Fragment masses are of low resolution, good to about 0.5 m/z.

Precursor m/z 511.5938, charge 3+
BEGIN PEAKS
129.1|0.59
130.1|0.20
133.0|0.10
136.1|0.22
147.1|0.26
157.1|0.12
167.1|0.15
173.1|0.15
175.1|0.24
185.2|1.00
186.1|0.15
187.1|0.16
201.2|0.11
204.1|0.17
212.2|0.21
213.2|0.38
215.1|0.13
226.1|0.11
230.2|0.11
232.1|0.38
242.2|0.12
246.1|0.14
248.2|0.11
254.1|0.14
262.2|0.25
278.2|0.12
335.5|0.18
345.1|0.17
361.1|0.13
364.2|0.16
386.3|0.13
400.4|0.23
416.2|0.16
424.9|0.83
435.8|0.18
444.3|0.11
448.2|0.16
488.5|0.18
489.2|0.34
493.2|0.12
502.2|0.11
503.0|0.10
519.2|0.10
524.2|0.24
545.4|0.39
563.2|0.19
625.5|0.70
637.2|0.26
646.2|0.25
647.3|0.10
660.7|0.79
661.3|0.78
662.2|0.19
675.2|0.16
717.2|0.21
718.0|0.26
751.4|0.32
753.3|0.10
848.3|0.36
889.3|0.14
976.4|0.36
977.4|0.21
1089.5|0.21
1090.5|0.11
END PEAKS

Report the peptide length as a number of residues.
Its length is 14 residues.

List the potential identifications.
* VLAC(+57.02)ISSRPGQC(+57.02)GK 99%

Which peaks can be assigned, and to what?
y1: 147.1
y2: 204.1
y3: 364.2
y6: 646.2
y8: 889.3
y9: 976.4
y9(2+): 489.2
y10: 1089.5
y10(2+): 545.4
y11(2+): 625.5
y12(2+): 660.7
y13(2+): 717.2
b2: 213.2
b9(2+): 493.2
y1-H2O: 129.1
y2-NH3: 187.1
a2: 185.2
a4: 416.2
b4 or b8(2+): 444.3
y6 13C: 647.3
y9 13C: 977.4
y10 13C: 1090.5

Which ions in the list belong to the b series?
b2 and b9.

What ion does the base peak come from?
The signal at m/z 185.2 is annotated a2: the first 2 residues (VL), charge 1+, minus CO.

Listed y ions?
y1, y2, y3, y6, y8, y9, y10, y11, y12 and y13.